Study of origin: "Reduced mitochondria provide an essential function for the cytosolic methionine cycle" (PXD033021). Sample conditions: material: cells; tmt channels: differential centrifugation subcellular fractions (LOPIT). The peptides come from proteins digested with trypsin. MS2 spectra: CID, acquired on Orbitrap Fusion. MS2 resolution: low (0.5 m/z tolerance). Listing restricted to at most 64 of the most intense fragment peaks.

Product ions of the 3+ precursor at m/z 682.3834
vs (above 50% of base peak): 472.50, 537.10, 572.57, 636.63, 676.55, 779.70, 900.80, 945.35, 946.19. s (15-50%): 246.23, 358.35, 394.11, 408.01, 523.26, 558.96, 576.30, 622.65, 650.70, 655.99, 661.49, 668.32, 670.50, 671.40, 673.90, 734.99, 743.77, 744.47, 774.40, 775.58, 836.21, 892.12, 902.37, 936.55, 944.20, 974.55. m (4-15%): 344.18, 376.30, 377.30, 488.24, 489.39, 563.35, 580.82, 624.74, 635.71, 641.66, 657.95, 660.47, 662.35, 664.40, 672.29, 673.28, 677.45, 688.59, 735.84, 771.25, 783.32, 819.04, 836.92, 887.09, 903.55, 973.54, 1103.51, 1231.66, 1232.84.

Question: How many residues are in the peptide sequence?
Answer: It contains 14 residues.

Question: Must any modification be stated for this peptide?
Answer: Yes. What should be reported: a TMT 6/10/11-plex tag on the N-terminus and a TMT 6/10/11-plex tag on K1.

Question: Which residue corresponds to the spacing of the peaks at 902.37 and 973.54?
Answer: Subtraction gives 71.17, which matches the residue mass of alanine (A) (71.04).

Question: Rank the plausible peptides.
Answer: (tmt)-K(tmt)QVEEAQSQALEAR
ID confidence: 99%

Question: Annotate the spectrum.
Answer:
* 246.23 = y2+
* 344.18 = y6++
* 408.01 = b3++
* 472.50 = b4++
* 488.24 = y4+
* 537.10 = b5++
* 572.57 = b6++
* 636.63 = b7++
* 676.55 = prec-H2O+++
* 734.99 = b9-H2O++
* 743.77 = b9++
* 774.40 = y7+
* 775.58 = y7+ iso1
* 779.70 = b10++
* 836.21 = b11++
* 900.80 = b12++
* 902.37 = y8+
* 903.55 = y8+ iso1
* 973.54 = y9+
* 1231.66 = y11+

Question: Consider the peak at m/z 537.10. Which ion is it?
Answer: For m/z 537.10, the assignment is b5++: the first 5 residues (KQVEE), charge 2+.

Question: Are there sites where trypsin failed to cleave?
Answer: 1 missed, following K1.

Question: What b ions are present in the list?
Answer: b3, b4, b5, b6, b7, b9, b10, b11 and b12.